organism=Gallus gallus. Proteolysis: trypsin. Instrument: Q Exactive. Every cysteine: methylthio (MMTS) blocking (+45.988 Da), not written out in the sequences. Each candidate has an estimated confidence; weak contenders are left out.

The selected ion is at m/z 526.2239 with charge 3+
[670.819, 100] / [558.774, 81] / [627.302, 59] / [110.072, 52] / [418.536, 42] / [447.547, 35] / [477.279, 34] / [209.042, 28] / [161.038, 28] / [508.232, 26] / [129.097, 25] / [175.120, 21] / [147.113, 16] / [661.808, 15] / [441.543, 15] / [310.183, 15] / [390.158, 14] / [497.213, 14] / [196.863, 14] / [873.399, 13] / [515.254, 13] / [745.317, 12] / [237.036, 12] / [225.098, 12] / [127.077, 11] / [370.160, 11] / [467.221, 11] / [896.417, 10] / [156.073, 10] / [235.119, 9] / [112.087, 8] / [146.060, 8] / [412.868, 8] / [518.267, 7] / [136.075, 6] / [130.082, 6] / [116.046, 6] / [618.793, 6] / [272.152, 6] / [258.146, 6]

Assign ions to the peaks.
y1 = 175.120, y5 = 518.267, y8 = 873.399, y9 2+ = 515.254, y10 2+ = 558.774, y11 2+ = 627.302, y11 3+ = 418.536, y12 2+ = 670.819, y12 3+ = 447.547, y13 2+ = 745.317, y13 3+ = 497.213, b2 = 237.036, y11-NH3 2+ = 618.793, y12-H2O 2+ = 661.808, a2 = 209.042, internal-SH = 225.098, imm(H) = 110.072, imm(R-NH3) = 112.087

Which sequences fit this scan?
1. SCSHSRPEEQSAGR: 99%